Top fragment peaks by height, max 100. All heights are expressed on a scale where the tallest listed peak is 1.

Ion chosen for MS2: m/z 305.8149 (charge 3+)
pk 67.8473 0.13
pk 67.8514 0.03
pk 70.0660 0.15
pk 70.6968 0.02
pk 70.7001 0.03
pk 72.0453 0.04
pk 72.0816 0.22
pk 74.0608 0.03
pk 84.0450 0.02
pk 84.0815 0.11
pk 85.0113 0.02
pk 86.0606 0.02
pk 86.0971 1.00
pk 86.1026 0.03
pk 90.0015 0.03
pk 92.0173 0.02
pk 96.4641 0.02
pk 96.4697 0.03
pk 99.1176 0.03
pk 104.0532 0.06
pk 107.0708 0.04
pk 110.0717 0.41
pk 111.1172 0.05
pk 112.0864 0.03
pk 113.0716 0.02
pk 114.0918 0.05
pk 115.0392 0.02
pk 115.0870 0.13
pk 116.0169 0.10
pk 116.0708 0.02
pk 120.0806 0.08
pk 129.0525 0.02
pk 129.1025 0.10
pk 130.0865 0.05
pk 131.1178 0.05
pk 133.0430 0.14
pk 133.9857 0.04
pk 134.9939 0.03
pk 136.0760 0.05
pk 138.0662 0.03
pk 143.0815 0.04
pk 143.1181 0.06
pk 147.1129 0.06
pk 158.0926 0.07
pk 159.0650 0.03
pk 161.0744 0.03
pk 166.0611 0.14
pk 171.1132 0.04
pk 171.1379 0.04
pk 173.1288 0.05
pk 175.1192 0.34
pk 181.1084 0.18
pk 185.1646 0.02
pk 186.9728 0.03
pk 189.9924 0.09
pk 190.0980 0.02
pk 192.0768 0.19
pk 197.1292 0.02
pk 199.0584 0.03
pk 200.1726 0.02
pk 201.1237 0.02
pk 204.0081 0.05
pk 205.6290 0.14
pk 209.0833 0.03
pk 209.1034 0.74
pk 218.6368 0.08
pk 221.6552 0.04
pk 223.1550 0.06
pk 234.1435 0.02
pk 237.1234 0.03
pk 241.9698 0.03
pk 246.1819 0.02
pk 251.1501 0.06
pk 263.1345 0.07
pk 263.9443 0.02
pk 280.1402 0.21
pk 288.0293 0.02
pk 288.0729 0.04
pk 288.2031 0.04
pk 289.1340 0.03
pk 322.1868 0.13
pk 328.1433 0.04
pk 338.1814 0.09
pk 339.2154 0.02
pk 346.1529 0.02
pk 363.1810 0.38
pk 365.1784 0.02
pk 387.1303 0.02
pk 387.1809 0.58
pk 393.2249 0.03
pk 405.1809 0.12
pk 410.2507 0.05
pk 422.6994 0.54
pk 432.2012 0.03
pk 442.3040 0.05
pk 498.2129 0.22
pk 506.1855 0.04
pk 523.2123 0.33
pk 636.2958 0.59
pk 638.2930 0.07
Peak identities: 175.1192 y1 +R, 363.1810 y3 +GM, 523.2123 y4 +C[+57.0215], 636.2958 y5 +L, 387.1809 y6²⁺ +H, 422.6994 y7²⁺ +A, 143.0815 b2 +AA, 280.1402 b3 +H, 393.2249 b4 +L, 158.0926 y1-NH3, 289.1340 y2-NH3, 346.1529 y3-NH3, 506.1855 y4-NH3, 115.0870 a2, 181.1084 internal AH-CO, 209.1034 internal AH, 223.1550 internal HL-CO, 251.1501 internal HL, 322.1868 internal AHL, 86.0971 imm L/I, 104.0532 imm M, 110.0717 imm H, 112.0864 imm R-NH3, 133.0430 imm C(cam)
Peptide call: AAHLC[+57.0215]GMR
ID confidence: firm
Modifications: carbamidomethylation on C5; Chemical formula: C36H62N14O10S2; Theoretical neutral mass: 914.4215 Da; Precursor error: +1.5 ppm; Matched intensity: 60%; Residues whose order the peaks leave open: G6-M7

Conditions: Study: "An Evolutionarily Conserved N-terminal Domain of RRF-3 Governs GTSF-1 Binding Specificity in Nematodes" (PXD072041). The study's record names Caenorhabditis briggsae and Pristionchus pacificus. Experimental condition: material: whole animals (gravid adults); genotype: wild type; treatment: IgG control (rabbit IgG); time: adult; extract: immunoprecipitation. The sample was digested using trypsin. Spectra were recorded on Q Exactive Plus using HCD fragmentation.